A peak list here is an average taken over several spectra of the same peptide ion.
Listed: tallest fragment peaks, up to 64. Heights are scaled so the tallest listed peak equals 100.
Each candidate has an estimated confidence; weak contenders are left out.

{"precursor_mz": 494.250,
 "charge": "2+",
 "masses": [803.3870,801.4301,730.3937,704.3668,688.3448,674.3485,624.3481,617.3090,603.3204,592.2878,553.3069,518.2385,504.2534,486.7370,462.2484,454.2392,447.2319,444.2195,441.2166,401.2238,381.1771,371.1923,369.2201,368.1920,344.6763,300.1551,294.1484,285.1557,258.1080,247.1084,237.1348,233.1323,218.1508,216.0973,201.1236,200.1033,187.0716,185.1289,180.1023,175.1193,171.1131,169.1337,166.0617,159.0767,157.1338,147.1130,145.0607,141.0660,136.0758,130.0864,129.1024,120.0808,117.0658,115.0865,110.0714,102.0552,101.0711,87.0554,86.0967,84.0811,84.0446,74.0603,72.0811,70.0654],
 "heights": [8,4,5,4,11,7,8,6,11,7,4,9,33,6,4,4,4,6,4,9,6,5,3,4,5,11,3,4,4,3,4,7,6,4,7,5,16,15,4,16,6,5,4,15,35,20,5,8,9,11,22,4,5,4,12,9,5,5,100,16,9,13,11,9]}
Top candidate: ADIAVHSM[Oxidation]K
Chance of being right: 0.99
Mods: oxidation on M8
Chemical formula: C41H70N12O14S
Monoisotopic mass: 986.4855 Da
Matched intensity: 58%
Stretches of unproven order: A1-D2
Fragment matches:
ion	m/z
y1+	147.1130
y2+	294.1484
y3+	381.1771
y4+	518.2385
y5+	617.3090
y6+	688.3448
y6++	344.6763
y7+	801.4301
b2+	187.0716
b3+	300.1551
b4+	371.1923
y1-H2O+	129.1024
y1-NH3+	130.0864
y4-CH4SO+	454.2392
y5-CH4SO+	553.3069
y6-CH4SO+	624.3481
a2+	159.0767
p-CH4SO++	462.2484
int. IA-CO	157.1338
int. AV	171.1131
int. IA	185.1289
int. VH	237.1348
immonium V	72.0811
immonium K-NH3	84.0811
immonium L/I	86.0967
immonium H	110.0714

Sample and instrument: The biological source of the sample is Escherichia coli. Fragmentation used: HCD.